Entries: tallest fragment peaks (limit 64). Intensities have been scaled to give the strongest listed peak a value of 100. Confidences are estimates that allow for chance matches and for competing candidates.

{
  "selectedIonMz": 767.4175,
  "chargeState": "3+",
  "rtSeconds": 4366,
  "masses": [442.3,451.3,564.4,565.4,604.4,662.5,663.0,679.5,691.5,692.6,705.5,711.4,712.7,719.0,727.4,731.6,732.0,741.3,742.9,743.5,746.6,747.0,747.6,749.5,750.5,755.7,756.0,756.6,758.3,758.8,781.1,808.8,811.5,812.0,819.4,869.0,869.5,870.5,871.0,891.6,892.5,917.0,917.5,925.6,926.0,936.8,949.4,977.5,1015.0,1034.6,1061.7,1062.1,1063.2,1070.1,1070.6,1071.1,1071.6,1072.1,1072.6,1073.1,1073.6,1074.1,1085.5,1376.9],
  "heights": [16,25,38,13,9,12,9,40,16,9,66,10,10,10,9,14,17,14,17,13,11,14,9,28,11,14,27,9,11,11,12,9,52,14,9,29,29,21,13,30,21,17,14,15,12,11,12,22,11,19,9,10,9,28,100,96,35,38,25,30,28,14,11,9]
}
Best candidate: [TMTpro]-YC[Carbamidomethyl]GYEK[TMTpro]PDDIK[TMTpro]
Assignment confidence: near certain
Calculated monoisotopic mass: 2299.2340 Da
Mass error: -1.4 ppm
Backbone bonds with an ion: 6 of 10
Protein's organism: Homo sapiens
Measured neutral mass: 2299.231 Da
Residues the ladder does not order: Y1-G3, Y4-E5, P7-D8
Fragment assignments: 451.3 -> y1+; 564.4 -> y2+; 679.5 -> y3+; 891.6 -> y5+; 808.8 -> y8++; 977.5 -> b5+; 705.5 -> b6++; 811.5 -> b8++; 869.0 -> b9++; 925.6 -> b10++; 662.5 -> y6++ or y3-NH3+; 565.4 -> y2+ iso1; 892.5 -> y5+ iso1

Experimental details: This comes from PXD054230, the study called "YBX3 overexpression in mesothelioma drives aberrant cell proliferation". Sample origin: Homo sapiens. Conditions of this sample: material: cultured cells; extract: OOPS interface (RNA-bound proteins); mixed conditions: mesothelioma patient-derived cell lines 7T, 8T, 13T and healthy primary control cells. Protease used: trypsin. Fragmentation by CID; spectra measured on Orbitrap Fusion Lumos. Fragment m/z values are accurate only to about 0.5.